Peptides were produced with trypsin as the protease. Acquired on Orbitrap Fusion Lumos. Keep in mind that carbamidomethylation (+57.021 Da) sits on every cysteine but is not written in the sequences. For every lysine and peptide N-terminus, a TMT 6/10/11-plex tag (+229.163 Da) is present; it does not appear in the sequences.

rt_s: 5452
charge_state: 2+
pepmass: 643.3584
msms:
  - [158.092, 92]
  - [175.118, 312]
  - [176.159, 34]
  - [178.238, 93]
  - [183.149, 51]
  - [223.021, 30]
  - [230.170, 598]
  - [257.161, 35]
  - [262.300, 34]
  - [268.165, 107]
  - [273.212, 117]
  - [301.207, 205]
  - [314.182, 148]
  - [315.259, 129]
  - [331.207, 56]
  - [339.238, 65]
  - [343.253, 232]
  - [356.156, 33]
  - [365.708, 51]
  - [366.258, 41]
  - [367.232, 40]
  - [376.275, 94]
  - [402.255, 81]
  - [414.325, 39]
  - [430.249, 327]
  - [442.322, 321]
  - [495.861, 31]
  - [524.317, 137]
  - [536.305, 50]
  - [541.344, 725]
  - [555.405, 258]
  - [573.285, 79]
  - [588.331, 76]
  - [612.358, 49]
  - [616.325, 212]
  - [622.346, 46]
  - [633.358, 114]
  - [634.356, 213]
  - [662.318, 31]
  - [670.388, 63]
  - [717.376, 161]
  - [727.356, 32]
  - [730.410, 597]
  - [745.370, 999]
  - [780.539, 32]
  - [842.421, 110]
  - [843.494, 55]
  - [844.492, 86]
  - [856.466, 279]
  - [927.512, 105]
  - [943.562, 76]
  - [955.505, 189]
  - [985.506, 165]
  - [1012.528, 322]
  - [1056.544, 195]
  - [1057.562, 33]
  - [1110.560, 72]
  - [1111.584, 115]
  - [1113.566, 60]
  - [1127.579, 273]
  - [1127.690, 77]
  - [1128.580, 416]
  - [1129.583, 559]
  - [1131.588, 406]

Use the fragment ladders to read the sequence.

For precursor m/z 643.3584 and charge 2+: neutral mass 1284.702 Da.

Reading the y ions from the C-terminus, with water plus a proton (19.018) as the start:
y1 175.118: +156.100 = R
y 331.207: +156.089 = perhaps R, or G + V (order unknown)
y 541.344: +210.137 = perhaps L/I + P (order unknown)
y 670.388: +129.044 = E
y 856.466: +186.078 = W
y 985.506: +129.040 = E
Difference between MH+ and the last y ion: 300.20 = A with the terminal +229.16

b series read N-terminus first; origin at a proton (1.007):
b1 301.207: +300.200 = A with the terminal +229.16
b2 430.249: +129.042 = E
b3 616.325: +186.076 = W
b4 745.370: +129.045 = E
b5 842.421: +97.051 = P
b6 955.505: +113.084 = L/I
b7 1012.528: +57.023 = G
Beyond the last b ion, up to the whole peptide (MH+, less water): 255.17 = perhaps R + V (order unknown)

b 1012.528 plus y 175.118 differs from the neutral mass plus two protons by 99.07 = V

Match = AEWEPLGVR, mass (calc.) = 1284.703 Da. Telling L from I takes more than these masses.

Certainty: confident
Annotated peaks:
| m/z | ion |
|---|---|
| 158.092 | y(1)-NH3 |
| 175.118 | y(1) |
| 230.170 | cleaved tag |
| 257.161 | y(2)-NH3 |
| 268.165 | PLG internal |
| 273.212 | a(1) |
| 301.207 | b(1) |
| 314.182 | y(3)-NH3 |
| 331.207 | y(3) |
| 367.232 | PLGV internal |
| 402.255 | a(2) |
| 430.249 | b(2) |
| 524.317 | y(5)-NH3 |
| 541.344 | y(5) |
| 588.331 | a(3) |
| 616.325 | b(3) |
| 634.356 | p-H2O²⁺ |
| 670.388 | y(6) |
| 717.376 | a(4) |
| 727.356 | b(4)-H2O |
| 745.370 | b(4) |
| 842.421 | b(5) |
| 856.466 | y(7) |
| 927.512 | a(6) |
| 955.505 | b(6) |
| 985.506 | y(8) |
| 1012.528 | b(7) |
Likely also present: IVLPPCK (2+), giving y(1) 376.275, b(2) 442.322, y(2) 536.305, b(3) 555.405, y(3) 633.358, y(4) 730.410, y(5) 843.494